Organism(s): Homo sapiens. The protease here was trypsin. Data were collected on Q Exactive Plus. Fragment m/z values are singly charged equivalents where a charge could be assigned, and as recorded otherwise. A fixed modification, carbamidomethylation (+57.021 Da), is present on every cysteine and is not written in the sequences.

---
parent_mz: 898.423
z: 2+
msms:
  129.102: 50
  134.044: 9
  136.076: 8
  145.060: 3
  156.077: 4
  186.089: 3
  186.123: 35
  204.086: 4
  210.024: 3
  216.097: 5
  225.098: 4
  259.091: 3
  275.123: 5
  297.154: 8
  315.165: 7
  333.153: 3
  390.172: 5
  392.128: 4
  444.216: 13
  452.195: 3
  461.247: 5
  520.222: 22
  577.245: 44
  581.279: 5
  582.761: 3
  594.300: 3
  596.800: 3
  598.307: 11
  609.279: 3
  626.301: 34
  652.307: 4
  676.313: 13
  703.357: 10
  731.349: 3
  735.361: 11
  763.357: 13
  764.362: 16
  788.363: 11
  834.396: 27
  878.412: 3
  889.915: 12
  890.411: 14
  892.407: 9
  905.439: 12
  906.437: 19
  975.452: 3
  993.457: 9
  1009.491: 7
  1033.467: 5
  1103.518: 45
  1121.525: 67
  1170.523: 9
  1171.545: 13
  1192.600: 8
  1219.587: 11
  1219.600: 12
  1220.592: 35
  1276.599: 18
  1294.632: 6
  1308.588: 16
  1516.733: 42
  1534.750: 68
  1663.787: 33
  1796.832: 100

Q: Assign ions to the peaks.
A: 577.245 is y5; 1516.733 is b15-NH3; 626.301 is b6; 834.396 is b8; 520.222 is y4; 1276.599 is b13; 890.411 is precursor-NH3^2 13C; 444.216 is b9-H2O^2; 676.313 is y6; 763.357 is b7; 1219.600 is b12; 905.439 is b9; 889.915 is precursor-NH3^2; 598.307 is a6; 735.361 is a7; 134.044 is y1; 1170.523 is y11; 297.154 is internal-SQV-H2O; 315.165 is internal-SQV; 390.172 is b4; 1033.467 is y10; 392.128 is y3; 333.153 is b3; 975.452 is b10-NH3; 609.279 is b6-NH3

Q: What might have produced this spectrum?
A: FGQGVHHAASQVGKEED - 0.99

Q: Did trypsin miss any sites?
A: 1, namely after K14.

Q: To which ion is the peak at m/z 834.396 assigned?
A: The peak at m/z 834.396 is b8: the first 8 residues (FGQGVHHA), charge 1+.

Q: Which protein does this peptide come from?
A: Suprabasin (SBSN, Q6UWP8), residues 386 to 402.

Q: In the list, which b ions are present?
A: b3, b4, b6, b7, b8, b9, b12 and b13.